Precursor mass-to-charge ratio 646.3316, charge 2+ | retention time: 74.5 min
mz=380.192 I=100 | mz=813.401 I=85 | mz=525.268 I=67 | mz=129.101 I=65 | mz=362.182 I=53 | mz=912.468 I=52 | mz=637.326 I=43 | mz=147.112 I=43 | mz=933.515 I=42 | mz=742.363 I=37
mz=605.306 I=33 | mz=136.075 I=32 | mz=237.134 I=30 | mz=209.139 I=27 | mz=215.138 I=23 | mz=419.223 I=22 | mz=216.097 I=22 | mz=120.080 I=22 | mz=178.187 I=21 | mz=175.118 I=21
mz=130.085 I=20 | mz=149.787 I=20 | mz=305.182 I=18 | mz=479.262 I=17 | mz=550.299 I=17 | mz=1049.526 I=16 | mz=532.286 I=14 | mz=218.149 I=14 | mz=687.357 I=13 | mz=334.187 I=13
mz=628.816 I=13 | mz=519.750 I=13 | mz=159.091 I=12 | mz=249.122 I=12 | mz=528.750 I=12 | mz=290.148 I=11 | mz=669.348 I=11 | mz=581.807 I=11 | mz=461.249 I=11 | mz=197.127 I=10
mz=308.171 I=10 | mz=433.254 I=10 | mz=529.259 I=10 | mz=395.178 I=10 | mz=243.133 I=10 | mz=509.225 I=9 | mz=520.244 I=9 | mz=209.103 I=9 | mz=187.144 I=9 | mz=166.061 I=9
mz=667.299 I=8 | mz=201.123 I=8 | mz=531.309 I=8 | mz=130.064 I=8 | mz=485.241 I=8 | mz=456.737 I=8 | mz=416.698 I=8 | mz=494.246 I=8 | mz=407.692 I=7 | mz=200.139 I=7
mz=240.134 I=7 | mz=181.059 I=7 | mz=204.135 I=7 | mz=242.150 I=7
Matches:
1) ELHVAHWNSAK 99%
Modifications: none
Molecular formula: C58H86N18O16
From protein: Carbonic anhydrase 1 (CA1, P00915)
Species: Homo sapiens
Matched peaks:
mz,ion
129.101,y1-H2O
130.085,y1-NH3
147.112,y1
159.091,imm. W
200.139,y2-H2O
201.123,y2-NH3
209.103,AH internal
209.139,HV-CO internal
215.138,a2
218.149,y2
237.134,HV internal
243.133,b2
305.182,y3
308.171,HVA internal
362.182,b3-H2O
380.192,b3
419.223,y4
456.737,y8^2+
461.249,b4-H2O
479.262,b4
485.241,b8-H2O^2+
494.246,b8^2+
509.225,AHWN internal
525.268,y9^2+
528.750,b9-H2O^2+
532.286,b5-H2O
550.299,b5
581.807,y10^2+
605.306,y5
637.326,precursor-H2O^2+
669.348,b6-H2O
687.357,b6
742.363,y6
813.401,y7
912.468,y8
1049.526,y9

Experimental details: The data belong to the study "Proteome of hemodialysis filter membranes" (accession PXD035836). The sample analysed here came from Homo sapiens. The sample: material: hemodialysis membrane eluate; clinical group: end stage renal disease; treatment: hemodialysis; extract: chaotropic buffer elution; method: Orbitrap Fusion Lumos. Protease used: trypsin. Fragmentation was done with HCD.